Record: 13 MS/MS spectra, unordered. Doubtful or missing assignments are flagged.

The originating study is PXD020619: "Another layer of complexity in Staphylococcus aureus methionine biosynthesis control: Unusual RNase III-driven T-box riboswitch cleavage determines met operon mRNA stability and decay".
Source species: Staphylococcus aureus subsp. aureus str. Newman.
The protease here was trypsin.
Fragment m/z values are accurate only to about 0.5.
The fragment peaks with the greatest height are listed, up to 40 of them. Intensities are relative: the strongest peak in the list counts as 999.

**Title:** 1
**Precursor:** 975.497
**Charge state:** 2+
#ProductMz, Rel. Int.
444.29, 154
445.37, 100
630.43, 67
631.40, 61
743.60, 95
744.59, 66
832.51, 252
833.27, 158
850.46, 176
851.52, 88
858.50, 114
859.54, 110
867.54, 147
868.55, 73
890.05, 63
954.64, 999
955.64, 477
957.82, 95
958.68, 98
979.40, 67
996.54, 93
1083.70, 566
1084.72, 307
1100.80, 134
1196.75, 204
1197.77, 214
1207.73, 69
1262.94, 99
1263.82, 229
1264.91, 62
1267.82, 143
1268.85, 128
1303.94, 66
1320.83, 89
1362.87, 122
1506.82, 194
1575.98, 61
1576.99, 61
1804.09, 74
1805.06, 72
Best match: FNEEYALEPQQLIDIK (prob. 90%)
Marked peaks: 954.64 y8, 1083.70 y9, 1196.75 y10, 1267.82 y11, 867.54 b7, 996.54 b8, 1575.98 b13, 1804.09 b15, 850.46 b7-NH3, 979.40 b8-NH3, 851.52 b7-NH3 13C, 868.55 b7 13C, 955.64 y8 13C, 1084.72 y9 13C, 1268.85 y11 13C, 1576.99 b13 13C, 1805.06 b15 13C

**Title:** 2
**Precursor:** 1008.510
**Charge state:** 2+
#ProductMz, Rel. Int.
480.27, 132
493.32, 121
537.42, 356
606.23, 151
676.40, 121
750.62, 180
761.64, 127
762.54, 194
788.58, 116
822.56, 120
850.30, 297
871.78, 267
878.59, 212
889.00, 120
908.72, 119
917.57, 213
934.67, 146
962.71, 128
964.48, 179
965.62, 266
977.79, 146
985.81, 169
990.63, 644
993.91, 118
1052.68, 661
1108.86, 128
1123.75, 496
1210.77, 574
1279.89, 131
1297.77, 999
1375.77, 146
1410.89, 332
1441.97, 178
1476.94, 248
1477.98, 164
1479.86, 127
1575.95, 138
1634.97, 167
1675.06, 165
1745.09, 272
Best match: TYIDLLSSASSQNVGHAPR (prob. 99%)
Marked peaks: 480.27 y4, 537.42 y5, 750.62 y7, 878.59 y8, 965.62 y9, 1052.68 y10, 1123.75 y11, 1210.77 y12, 606.23 y12^2, 1297.77 y13, 1410.89 y14, 762.54 y15^2, 493.32 b4, 1479.86 b14, 1745.09 b17, 788.58 b7-H2O

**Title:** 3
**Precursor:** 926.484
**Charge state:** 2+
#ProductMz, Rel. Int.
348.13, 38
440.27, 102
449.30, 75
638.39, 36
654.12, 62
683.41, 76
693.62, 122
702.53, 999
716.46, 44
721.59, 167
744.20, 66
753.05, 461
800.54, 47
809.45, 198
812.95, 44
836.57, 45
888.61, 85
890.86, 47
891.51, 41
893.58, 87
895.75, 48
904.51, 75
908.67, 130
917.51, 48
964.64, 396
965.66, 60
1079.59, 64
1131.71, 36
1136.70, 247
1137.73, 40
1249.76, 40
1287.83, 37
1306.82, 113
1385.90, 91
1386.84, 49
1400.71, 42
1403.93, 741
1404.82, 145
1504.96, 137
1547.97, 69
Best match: AYITPGLGDAGDRLFGTK (prob. 99%)
Marked peaks: 721.59 y6, 836.57 y7, 893.58 y8, 964.64 y9, 1079.59 y10, 1136.70 y11, 1249.76 y12, 1306.82 y13, 654.12 y13^2, 1403.93 y14, 702.53 y14^2, 1504.96 y15, 753.05 y15^2, 809.45 y16^2, 449.30 b4, 716.46 b7, 888.61 b9, 1131.71 b12, 1287.83 b13, 1400.71 b14, 1547.97 b15, 1385.90 y14-H2O, 693.62 y14-H2O^2, 744.20 y15-H2O^2, 800.54 y16-H2O^2, 965.66 y9 13C, 1137.73 y11 13C, 1404.82 y14 13C

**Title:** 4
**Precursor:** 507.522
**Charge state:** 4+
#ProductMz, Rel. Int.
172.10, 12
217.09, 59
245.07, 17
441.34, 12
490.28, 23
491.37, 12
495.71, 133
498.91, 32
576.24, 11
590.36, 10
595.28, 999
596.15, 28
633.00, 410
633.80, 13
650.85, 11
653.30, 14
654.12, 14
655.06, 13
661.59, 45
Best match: MIGFEKPFKLEEGNLFK (prob. 90%)
Marked peaks: 661.59 y11^2, 595.28 y15^3, 633.00 y16^3, 217.09 a2

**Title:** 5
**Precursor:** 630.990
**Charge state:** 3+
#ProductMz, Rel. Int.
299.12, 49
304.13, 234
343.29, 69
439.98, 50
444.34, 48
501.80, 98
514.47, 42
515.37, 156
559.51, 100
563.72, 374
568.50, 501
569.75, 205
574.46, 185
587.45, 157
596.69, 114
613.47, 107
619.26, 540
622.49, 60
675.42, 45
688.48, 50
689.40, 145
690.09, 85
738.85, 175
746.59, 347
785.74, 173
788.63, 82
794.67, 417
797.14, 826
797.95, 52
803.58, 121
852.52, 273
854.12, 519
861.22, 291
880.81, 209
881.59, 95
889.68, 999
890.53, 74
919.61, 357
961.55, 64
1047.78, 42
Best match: IGQTNLFDDVLKQDER (prob. 99%)
Marked peaks: 304.13 y2, 675.42 y5, 444.34 y7^2, 501.80 y8^2, 559.51 y9^2, 689.40 y11^2, 746.59 y12^2, 797.14 y13^2, 861.22 y14^2, 574.46 y14^3, 889.68 y15^2, 299.12 b3, 514.47 b5, 794.67 b14^2, 785.74 b14-H2O^2 or b14-NH3^2, 788.63 y6 or y13-NH3^2

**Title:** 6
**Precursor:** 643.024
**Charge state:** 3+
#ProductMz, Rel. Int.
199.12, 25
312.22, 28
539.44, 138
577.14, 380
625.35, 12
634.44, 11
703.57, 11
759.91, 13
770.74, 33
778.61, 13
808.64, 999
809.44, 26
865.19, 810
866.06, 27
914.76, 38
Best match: VVLPLEGLIDMDKEISR (prob. 90%)
Marked peaks: 808.64 y14^2, 539.44 y14^3, 865.19 y15^2, 577.14 y15^3, 914.76 y16^2, 199.12 b2, 312.22 b3

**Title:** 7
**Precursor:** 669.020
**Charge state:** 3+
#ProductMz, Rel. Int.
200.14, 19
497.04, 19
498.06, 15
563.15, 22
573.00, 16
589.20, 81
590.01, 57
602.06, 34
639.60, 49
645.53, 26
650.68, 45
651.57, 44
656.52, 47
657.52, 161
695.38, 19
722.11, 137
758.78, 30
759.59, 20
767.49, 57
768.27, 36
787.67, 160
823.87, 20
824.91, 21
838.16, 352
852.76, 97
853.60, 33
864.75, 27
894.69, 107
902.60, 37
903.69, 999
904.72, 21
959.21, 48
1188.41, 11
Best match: AQMTMVQAINDALKTELK (prob. 90%)
Marked peaks: 722.11 y13^2, 787.67 y14^2, 838.16 y15^2, 903.69 y16^2, 645.53 y17^3, 200.14 b2, 563.15 b5, 758.78 b14^2, 894.69 y16-H2O^2

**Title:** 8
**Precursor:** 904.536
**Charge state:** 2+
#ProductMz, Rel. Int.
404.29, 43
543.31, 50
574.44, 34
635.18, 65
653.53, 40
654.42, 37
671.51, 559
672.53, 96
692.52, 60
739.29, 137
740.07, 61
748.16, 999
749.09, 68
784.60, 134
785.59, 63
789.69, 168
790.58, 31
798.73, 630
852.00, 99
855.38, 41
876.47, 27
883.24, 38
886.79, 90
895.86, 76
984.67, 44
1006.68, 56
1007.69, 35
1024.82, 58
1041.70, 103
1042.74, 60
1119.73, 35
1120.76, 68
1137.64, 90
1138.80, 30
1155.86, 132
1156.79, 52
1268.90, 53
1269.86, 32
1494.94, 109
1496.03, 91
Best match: VITPELNGSILPGITRK (prob. 99%)
Marked peaks: 404.29 y3, 574.44 y5, 671.51 y6, 784.60 y7, 984.67 y9, 1041.70 y10, 1155.86 y11, 1268.90 y12, 635.18 y12^2, 1494.94 y14, 748.16 y14^2, 798.73 y15^2, 1137.64 b11, 739.29 y14-H2O^2, 789.69 y15-H2O^2, 1006.68 b10-H2O, 1119.73 b11-H2O, 1120.76 b11-NH3, 672.53 y6 13C, 785.59 y7 13C, 1042.74 y10 13C, 1156.79 y11 13C, 1269.86 y12 13C, 1496.03 y14 13C

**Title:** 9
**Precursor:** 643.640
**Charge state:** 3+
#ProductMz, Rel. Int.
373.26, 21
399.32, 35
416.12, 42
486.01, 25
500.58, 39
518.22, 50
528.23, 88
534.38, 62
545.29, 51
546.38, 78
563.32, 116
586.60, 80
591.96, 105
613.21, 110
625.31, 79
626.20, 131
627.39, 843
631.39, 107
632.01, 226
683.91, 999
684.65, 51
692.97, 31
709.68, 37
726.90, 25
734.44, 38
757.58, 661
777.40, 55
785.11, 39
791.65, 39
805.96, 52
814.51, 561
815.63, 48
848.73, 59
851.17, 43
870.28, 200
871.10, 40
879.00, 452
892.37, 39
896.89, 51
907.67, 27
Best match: GDENFIADGLSFEQMKK (prob. 99%)
Marked peaks: 591.96 y10^2, 627.39 y11^2, 683.91 y12^2, 757.58 y13^2, 814.51 y14^2, 879.00 y15^2, 586.60 y15^3, 416.12 b4, 563.32 b5, 545.29 b5-H2O, 870.28 y15-H2O^2 or y15-NH3^2

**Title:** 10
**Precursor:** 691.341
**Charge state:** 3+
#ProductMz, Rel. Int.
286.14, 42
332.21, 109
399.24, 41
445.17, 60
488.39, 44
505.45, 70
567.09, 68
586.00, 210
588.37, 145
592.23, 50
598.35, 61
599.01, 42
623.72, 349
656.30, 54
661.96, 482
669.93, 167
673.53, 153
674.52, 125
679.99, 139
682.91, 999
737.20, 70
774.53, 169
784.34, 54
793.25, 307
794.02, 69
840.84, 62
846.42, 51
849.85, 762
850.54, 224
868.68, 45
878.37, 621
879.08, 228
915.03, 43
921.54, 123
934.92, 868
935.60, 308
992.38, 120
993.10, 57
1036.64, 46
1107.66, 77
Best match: YLKDHHFDNVSDIIGLDA (prob. 90%)
Marked peaks: 488.39 y5, 586.00 b9^2, 793.25 b13^2, 849.85 b14^2, 878.37 b15^2, 934.92 b16^2, 623.72 b16^3, 992.38 b17^2, 661.96 b17^3, 669.93 b11-H2O^2

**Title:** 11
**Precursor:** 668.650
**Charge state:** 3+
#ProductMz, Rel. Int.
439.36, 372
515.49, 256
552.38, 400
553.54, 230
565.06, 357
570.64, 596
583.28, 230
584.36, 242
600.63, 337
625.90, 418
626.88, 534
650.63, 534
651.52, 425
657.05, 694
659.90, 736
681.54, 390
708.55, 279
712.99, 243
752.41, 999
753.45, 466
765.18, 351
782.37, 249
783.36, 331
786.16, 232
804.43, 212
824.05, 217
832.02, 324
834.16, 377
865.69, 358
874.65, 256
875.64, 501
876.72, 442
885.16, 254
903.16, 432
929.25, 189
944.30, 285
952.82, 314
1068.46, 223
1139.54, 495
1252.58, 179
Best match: FYIGDDENNALAEITYR (prob. 99%)
Marked peaks: 439.36 y3, 552.38 y4, 681.54 y5, 752.41 y6, 865.69 y7, 583.28 y10^2, 929.25 y16^2, 1068.46 b9, 1139.54 b10, 570.64 b10^2, 1252.58 b11, 626.88 b11^2, 783.36 b14^2, 834.16 b15^2, 753.45 y6 13C

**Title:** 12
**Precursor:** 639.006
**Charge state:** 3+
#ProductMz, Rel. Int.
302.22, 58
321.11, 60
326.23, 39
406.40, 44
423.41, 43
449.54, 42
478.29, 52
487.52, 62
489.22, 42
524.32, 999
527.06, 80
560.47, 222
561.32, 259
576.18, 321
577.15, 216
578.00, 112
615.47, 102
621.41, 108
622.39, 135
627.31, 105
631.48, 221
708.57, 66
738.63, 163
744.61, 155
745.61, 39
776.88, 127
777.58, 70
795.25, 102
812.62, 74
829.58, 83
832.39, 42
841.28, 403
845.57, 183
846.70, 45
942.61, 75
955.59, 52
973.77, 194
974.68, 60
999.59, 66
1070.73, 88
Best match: AYGAHNNTLGATLAGEVKK (prob. 99%)
Marked peaks: 560.47 y5, 631.48 y6, 744.61 y7, 845.57 y8, 423.41 y8^2, 973.77 y10, 487.52 y10^2, 708.57 y14^2, 776.88 y15^2, 841.28 y17^2, 561.32 y17^3, 615.47 y18^3, 829.58 b8, 942.61 b9, 999.59 b10, 1070.73 b11, 527.06 b11-H2O^2, 745.61 y7 13C, 846.70 y8 13C, 974.68 y10 13C

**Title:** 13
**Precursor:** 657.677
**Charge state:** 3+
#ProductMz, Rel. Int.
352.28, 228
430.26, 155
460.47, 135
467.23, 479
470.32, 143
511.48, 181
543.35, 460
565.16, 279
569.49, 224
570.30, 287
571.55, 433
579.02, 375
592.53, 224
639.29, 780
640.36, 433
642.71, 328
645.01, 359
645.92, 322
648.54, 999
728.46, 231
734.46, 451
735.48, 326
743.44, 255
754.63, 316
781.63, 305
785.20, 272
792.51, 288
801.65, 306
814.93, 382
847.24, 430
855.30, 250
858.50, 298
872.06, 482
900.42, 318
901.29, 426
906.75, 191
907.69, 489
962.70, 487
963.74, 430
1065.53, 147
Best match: LLEPNYGGINLEDISAPR (prob. 60%); or anything else (prob. 40%)
Marked peaks: 430.26 y4, 543.35 y5, 900.42 y8, 814.93 b15^2, 470.32 b9-H2O^2, 648.54 b12-H2O^2